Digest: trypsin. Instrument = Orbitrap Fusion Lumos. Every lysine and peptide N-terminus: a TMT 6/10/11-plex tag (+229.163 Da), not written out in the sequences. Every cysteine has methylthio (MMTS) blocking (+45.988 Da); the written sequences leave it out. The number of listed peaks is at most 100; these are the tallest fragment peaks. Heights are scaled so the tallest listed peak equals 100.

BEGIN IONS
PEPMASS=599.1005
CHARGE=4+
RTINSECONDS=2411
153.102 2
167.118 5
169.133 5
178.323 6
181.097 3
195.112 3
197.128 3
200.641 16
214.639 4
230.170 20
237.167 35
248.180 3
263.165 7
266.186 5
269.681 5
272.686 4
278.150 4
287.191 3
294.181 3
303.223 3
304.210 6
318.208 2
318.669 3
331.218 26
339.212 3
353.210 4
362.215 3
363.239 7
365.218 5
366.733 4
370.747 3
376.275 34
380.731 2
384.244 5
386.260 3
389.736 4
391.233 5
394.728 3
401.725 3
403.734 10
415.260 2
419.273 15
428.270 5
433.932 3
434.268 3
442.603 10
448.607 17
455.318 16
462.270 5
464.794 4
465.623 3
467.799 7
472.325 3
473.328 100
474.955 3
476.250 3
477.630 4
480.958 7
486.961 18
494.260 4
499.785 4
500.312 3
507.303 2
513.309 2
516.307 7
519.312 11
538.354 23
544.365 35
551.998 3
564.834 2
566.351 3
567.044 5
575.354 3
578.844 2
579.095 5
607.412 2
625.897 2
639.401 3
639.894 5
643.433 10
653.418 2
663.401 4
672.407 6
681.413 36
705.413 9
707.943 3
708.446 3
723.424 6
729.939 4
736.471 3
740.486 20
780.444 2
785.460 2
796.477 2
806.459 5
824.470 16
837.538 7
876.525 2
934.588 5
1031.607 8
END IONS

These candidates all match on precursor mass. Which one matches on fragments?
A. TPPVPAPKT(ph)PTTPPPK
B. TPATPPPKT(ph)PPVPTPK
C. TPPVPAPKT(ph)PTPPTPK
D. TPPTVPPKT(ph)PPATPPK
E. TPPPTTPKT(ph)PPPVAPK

Answer E: TPPPTTPKT(ph)PPPVAPK. Matching the b and y ions to the spectrum gives 5 for A, 5 for B, 5 for C, 5 for D and 18 for E.

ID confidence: almost certain
Peak identities: y1 (376.275); y2 (473.328); y2++ (237.167); y3 (544.365); y3++ (272.686); y4 (643.433); y5 (740.486); y5++ (370.747); y6 (837.538); y6++ (419.273); y7 (934.588); y7++ (467.799); y10++ (785.460); b1 (331.218); b2 (428.270); b5 (723.424); b6 (824.470); b8++ (639.894); y2-H2O (455.318); y10-H3PO4++ (736.471); b5-H2O (705.413); b6-H2O (806.459); b9-H3PO4++ (681.413); b10-H3PO4++ (729.939); b13-H3PO4++ (876.525); a1 (303.223); a6 (796.477); internal-PP-CO (167.118); internal-PV-CO (169.133); internal-PP (195.112); internal-PV (197.128); internal-PPV (294.181); internal-PPVA (365.218); internal-PPPV (391.233); internal-PPPVA (462.270); internal-PPPTT (494.260); intact tag (230.170)